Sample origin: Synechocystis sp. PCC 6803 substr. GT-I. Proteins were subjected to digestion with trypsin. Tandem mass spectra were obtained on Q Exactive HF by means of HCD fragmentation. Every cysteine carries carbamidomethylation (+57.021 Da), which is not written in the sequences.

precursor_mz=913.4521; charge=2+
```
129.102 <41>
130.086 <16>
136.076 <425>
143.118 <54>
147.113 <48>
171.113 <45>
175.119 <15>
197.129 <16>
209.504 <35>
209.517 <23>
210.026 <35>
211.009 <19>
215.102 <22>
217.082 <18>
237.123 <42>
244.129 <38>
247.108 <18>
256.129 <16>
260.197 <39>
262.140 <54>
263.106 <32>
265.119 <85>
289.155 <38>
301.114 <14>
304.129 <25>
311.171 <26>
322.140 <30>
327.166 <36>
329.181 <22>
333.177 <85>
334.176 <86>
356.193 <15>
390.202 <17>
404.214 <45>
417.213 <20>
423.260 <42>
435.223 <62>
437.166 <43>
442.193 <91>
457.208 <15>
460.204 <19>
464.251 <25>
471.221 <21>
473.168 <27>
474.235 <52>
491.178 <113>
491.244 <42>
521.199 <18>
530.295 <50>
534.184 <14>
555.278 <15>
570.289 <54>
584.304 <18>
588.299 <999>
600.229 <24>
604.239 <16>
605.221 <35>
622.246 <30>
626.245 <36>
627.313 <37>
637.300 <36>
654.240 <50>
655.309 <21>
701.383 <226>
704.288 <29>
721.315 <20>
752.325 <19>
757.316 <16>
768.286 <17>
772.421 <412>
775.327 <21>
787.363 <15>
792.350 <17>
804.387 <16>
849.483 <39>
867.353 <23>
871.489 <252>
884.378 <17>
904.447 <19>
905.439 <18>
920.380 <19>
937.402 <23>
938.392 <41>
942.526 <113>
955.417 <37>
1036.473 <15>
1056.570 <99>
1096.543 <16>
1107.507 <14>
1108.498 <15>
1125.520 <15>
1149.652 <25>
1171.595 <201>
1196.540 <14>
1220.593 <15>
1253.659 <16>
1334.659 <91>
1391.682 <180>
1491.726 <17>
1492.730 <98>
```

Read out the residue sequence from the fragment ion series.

The neutral mass of the precursor (m/z 913.4521, 2+) is 1824.890 Da.

y ladder (C-terminus first), start = water + proton (19.018):
y1 147.113: +128.095 = K
y2 262.140: +115.027 = D
y3 333.177: +71.037 = A
y4 404.214: +71.037 = A
y5 491.244: +87.030 = S
y6 588.299: +97.055 = P
y7 701.383: +113.084 = L/I
y8 772.421: +71.038 = A
y9 871.489: +99.068 = V
y10 942.526: +71.037 = A
y11 1056.570: +114.044 = N
y12 1171.595: +115.025 = D
y13 1334.659: +163.064 = Y
y14 1391.682: +57.023 = G
y15 1492.730: +101.048 = T
Last y -> MH+ (whole peptide): 333.17 = perhaps F + W (order unknown)

b ions: N-terminus first, starting mass one proton (1.007):
b2 171.113: +170.106 = perhaps A + V, or G + L/I (order unknown)
b3 334.176: +163.063 = Y
b4 435.223: +101.047 = T
b6 655.309: +220.086 = perhaps G + Y (order unknown)
b8 884.378: +229.069 = perhaps D + N (order unknown)
b9 955.417: +71.039 = A
b11 1125.520: +170.103 = perhaps A + V, or G + L/I (order unknown)

Result: [170.106]YTGYDNAVALPSAADK, incomplete where a mass is shown. Mass does not tell L from I, so L stands for either.

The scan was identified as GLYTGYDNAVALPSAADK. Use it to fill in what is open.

Gap 170.106 -> GL (170.106)
Total: 1824.889 Da calculated, 1824.890 Da from the precursor.

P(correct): 0.99
Assigned peaks:
mz,ion
129.102,y1-H2O
130.086,y1-NH3
136.076,imm(Y)
143.118,a2
147.113,y1
171.113,b2
237.123,YT-CO internal
244.129,y2-H2O
247.108,YT-H2O internal
256.129,PSA internal
262.140,y2
265.119,YT internal
301.114,DNA internal
304.129,YTG-H2O internal
322.140,YTG internal
327.166,PSAA internal
333.177,y3
334.176,b3
356.193,NAVA internal
404.214,y4
417.213,b4-H2O
435.223,b4
437.166,TGYD internal
442.193,PSAAD internal
474.235,b5-H2O
491.244,y5
570.289,y6-H2O
588.299,y6
627.313,a6
637.300,b6-H2O
655.309,b6
701.383,y7
752.325,b7-H2O
772.421,y8
867.353,b8-NH3
871.489,y9
884.378,b8
904.447,precursor-H2O(2+)
937.402,b9-H2O
938.392,b9-NH3
942.526,y10
955.417,b9
1036.473,b10-H2O
1056.570,y11
1107.507,b11-H2O
1108.498,b11-NH3
1125.520,b11
1171.595,y12
1220.593,b12-H2O
1334.659,y13
1391.682,y14
1492.730,y15